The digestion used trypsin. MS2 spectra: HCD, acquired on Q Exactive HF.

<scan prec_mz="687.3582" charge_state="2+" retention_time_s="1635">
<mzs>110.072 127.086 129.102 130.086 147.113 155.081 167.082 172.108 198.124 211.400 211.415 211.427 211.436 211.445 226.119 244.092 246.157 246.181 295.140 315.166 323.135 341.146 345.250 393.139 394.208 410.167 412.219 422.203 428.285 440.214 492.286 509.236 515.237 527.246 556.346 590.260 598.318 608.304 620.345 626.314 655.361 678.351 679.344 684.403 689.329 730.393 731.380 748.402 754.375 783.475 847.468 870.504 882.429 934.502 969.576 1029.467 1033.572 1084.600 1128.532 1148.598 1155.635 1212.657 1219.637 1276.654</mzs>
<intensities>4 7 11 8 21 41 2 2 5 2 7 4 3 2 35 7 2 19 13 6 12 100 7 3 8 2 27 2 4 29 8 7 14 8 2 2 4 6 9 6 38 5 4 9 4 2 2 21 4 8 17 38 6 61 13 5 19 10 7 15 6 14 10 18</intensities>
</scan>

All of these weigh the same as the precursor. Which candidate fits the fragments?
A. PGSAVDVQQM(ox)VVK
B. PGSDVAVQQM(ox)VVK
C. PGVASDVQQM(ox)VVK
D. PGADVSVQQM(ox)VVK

D fits best. Totals of matched b and y ions: 17 for A, 16 for B, 17 for C and 22 for D.

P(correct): 0.99
Fragment assignments: 147.113 y1, 246.181 y2, 345.250 y3, 492.286 y4, 620.345 y5, 748.402 y6, 847.468 y7, 934.502 y8, 1033.572 y9, 1148.598 y10, 1219.637 y11, 1276.654 y12, 155.081 b2, 226.119 b3, 341.146 b4, 440.214 b5, 527.246 b6, 626.314 b7, 754.375 b8, 882.429 b9, 1029.467 b10, 1128.532 b11, 129.102 y1-H2O, 130.086 y1-NH3, 428.285 y4-CH4SO, 556.346 y5-CH4SO, 684.403 y6-CH4SO, 731.380 y6-NH3, 783.475 y7-CH4SO, 870.504 y8-CH4SO, 969.576 y9-CH4SO, 1084.600 y10-CH4SO, 1155.635 y11-CH4SO, 1212.657 y12-CH4SO, 323.135 b4-H2O, 422.203 b5-H2O, 509.236 b6-H2O, 608.304 b7-H2O, 127.086 a2, 198.124 a3, 412.219 a5, 598.318 a7, 655.361 parent-CH4SO++, 678.351 parent-H2O++, 244.092 internal-GAD, 315.166 internal-SVQ